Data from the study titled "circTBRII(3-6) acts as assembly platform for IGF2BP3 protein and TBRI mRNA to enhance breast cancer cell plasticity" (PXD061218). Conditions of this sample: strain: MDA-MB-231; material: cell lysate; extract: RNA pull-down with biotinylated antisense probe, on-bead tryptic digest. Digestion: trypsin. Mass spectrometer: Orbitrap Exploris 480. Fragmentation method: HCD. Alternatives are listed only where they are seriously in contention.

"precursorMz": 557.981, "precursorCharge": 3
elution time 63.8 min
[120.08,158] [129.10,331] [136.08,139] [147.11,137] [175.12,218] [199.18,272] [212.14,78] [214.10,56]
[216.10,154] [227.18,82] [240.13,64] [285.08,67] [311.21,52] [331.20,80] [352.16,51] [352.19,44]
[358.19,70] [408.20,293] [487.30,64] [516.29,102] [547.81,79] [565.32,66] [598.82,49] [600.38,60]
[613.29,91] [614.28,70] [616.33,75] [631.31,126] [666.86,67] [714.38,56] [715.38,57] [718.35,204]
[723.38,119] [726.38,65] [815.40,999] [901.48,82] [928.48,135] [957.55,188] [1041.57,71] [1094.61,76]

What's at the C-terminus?
Residue: arginine (R).

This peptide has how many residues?
A total of 15 residues.

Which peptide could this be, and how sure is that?
LIVDHHGTAQLQALR (99%)

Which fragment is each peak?
175.12 = y1, 199.18 = a2, 227.18 = b2, 352.16 = internal-VDH, 487.30 = y4, 547.81 = y10^2+, 600.38 = y5, 616.33 = y11^2+, 714.38 = y13-H2O^2+, 723.38 = y13^2+, 957.55 = y9, 1094.61 = y10

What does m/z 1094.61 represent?
m/z 1094.61 is identified as y10, representing the last 10 residues (HGTAQLQALR), charge 1+.

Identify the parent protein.
Integrator complex subunit 3 (INTS3, Q68E01), residues 216 to 230.

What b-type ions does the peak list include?
b2.

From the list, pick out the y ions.
y1, y4, y5, y9, y10, y11 and y13.